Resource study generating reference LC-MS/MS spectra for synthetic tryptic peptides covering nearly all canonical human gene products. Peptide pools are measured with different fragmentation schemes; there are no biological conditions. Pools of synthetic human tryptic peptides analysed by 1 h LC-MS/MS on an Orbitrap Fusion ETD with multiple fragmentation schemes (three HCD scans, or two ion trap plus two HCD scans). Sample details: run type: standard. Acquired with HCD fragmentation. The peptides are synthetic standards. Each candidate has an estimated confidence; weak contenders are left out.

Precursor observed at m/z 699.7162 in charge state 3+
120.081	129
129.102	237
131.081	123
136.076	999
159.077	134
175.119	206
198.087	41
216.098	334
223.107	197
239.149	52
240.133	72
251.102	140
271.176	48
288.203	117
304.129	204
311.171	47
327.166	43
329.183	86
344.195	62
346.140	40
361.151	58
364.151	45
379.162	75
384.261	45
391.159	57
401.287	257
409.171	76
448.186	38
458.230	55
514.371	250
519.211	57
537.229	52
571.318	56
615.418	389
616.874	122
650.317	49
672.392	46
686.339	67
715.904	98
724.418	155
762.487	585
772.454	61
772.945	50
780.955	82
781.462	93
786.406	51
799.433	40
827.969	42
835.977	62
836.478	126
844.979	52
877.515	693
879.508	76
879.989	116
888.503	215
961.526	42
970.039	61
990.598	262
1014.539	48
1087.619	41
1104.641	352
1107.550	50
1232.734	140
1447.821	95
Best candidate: ASYSQISQKNLDFTILLR
Confidence: very high, 99%
Also possible: none close
PTMs: none
Calculated monoisotopic mass: 2096.1266 Da
Precursor error: +0.1 ppm
Share of listed intensity explained: 88%
Cleavages seen: 15 of 17
Observed mass: 2096.127 Da
Assignments: imm. F at 120.081, a2 at 131.081, imm. Y at 136.076, b2 at 159.077, y1 at 175.119, int SQ-H2O at 198.087, int SQ at 216.098, int SY-CO at 223.107, int SY at 251.102, y2-NH3 at 271.176, y2 at 288.203, b3-H2O at 304.129, int SQI-H2O at 311.171, int SQI at 329.183, int SQK at 344.195, int DFT-H2O at 346.140, int YSQ-H2O at 361.151, int DFT at 364.151, int YSQ at 379.162, y3-NH3 at 384.261, b4-H2O at 391.159, y3 at 401.287, b4 at 409.171, y4 at 514.371, b5 at 537.229, y5 at 615.418, y10(2+) at 616.874, b6 at 650.317, y11-NH3(2+) at 672.392, y12-NH3(2+) at 715.904, y12(2+) at 724.418, y6 at 762.487, y13(2+) at 780.955, y13(2+)+i at 781.462, y14-H2O(2+) at 835.977, y14-NH3(2+) at 836.478, y7 at 877.515, y15-NH3(2+) at 879.989, y15(2+) at 888.503, y16-NH3(2+) at 961.526, y16(2+) at 970.039, y8 at 990.598, y9-NH3 at 1087.619, y9 at 1104.641, b10 at 1107.550, y10 at 1232.734, y12 at 1447.821